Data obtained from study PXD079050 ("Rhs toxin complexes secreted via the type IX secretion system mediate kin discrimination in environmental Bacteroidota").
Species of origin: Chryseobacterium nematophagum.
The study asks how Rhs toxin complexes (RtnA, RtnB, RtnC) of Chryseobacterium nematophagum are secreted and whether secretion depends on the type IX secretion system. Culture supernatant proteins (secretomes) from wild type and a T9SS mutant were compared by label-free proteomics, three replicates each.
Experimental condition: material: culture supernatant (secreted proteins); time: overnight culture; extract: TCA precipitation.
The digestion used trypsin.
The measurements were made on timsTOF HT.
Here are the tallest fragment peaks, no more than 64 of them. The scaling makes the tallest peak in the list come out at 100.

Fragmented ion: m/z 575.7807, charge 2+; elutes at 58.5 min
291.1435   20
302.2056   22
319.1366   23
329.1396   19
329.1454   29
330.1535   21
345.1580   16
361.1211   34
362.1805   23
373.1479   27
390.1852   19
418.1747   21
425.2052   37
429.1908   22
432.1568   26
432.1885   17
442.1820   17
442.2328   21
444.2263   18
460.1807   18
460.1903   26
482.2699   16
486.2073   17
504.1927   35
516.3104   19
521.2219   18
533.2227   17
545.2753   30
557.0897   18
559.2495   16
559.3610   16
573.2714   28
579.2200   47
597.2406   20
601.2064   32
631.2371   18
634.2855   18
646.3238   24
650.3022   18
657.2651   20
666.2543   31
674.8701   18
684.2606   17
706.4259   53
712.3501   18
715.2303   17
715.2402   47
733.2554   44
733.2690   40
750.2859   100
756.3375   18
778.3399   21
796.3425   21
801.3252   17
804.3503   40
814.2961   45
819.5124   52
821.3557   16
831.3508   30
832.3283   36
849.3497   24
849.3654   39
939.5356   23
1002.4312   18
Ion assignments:
302.2056 y3
516.3104 y5
319.1366 b3
521.2219 b5
750.2859 b7
849.3497 b8
373.1479 b4-NH3
504.1927 b5-NH3
733.2554 b7-NH3
831.3508 b8-H2O
832.3283 b8-NH3
1002.4312 b10-NH3
291.1435 a3
821.3557 a8
329.1454 int(NDV)
460.1807 int(MNDV)
Candidate sequences:
- GNFAMNDVLGL (98%)
Modified residues: none | Chemical formula: C50H79N13O16S | Explained intensity: 28% | Bonds covered: 5 of 10 | Organism: Chryseobacterium nematophagum | Residues whose order the peaks leave open: G1-F3, A4-M5, L9-L11